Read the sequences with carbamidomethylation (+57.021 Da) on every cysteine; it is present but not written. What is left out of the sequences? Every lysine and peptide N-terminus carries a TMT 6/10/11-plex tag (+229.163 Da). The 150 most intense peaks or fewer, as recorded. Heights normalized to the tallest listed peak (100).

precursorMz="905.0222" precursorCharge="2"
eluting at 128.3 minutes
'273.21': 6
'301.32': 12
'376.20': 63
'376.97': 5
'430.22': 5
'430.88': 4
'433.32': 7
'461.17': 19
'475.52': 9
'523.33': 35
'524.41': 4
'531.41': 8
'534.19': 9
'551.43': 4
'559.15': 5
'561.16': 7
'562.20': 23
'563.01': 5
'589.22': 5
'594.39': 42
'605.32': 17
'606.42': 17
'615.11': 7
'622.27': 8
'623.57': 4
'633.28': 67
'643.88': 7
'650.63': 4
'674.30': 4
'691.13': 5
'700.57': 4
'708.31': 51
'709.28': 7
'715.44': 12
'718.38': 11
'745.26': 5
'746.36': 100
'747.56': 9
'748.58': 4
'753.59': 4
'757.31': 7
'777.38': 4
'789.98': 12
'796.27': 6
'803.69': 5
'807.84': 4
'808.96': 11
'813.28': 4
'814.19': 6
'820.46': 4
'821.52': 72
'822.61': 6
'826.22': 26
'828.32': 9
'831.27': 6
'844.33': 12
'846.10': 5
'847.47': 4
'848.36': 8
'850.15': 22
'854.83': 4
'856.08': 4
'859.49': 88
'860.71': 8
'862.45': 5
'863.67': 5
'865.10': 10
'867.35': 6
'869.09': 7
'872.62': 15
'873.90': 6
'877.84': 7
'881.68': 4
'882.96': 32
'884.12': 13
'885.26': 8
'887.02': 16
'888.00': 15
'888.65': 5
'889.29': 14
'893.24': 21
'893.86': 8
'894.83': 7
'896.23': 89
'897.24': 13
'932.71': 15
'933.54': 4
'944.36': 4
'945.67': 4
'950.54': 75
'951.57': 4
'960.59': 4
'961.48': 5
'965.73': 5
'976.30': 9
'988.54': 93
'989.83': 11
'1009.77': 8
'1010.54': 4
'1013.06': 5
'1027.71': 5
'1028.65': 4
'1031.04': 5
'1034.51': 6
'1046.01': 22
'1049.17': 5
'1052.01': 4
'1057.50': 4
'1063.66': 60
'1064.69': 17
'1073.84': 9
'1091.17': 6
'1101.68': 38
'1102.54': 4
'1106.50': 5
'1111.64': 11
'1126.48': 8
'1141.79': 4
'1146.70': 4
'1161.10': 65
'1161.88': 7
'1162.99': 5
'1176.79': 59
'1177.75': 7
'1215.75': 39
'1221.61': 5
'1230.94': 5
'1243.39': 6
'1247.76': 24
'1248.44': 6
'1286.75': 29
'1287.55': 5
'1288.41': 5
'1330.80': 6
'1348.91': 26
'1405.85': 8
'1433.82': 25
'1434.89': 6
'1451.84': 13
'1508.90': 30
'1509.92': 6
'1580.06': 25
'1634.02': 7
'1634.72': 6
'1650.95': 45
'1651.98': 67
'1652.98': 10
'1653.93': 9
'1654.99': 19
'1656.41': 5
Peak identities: 273.21: a1; 301.32: b1; 376.20: y1; 433.32: a2; 461.17: b2; 523.33: y2; 524.41: y2 isotope; 534.19: a3; 562.20: b3; 563.01: b3 isotope; 594.39: y3; 605.32: a4; 633.28: b4; 708.31: y4; 709.28: y4 isotope; 718.38: a5; 746.36: b5; 821.52: y5; 822.61: y5 isotope; 859.49: b6; 896.23: precursor-H2O^2+; 950.54: y6; 951.57: y6 isotope; 960.59: a7; 988.54: b7; 1063.66: y7; 1064.69: y7 isotope; 1101.68: b8; 1102.54: b8 isotope; 1176.79: y8; 1177.75: y8 isotope; 1215.75: b9; 1247.76: y9; 1286.75: b10; 1287.55: b10 isotope; 1330.80: y10-H2O; 1348.91: y10; 1433.82: b11; 1434.89: b11 isotope; 1508.90: y11; 1509.92: y11 isotope
Call: ACTALIELNAFK
Conf.: high
Modified residues: only the fixed ones | Formula: C76[13C]8H139N17[15N]2O22S | Calculated mass: 1808.0272 Da | Bond coverage: 11 of 11 | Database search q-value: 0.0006 | From protein: Tail specific protease domain-containing protein (PAPYR_5963, A0ABQ8UIP2) | Organism: Paratrimastix pyriformis | Observed mass: 1808.030 Da

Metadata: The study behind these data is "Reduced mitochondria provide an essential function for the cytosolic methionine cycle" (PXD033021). Sampled organism(s): Paratrimastix pyriformis. Sample conditions: material: cells; tmt channels: differential centrifugation subcellular fractions (LOPIT). Digestion enzyme: trypsin. The instrument in this experiment was Orbitrap Fusion; ions were fragmented by CID. Fragment tolerance: 0.5 m/z.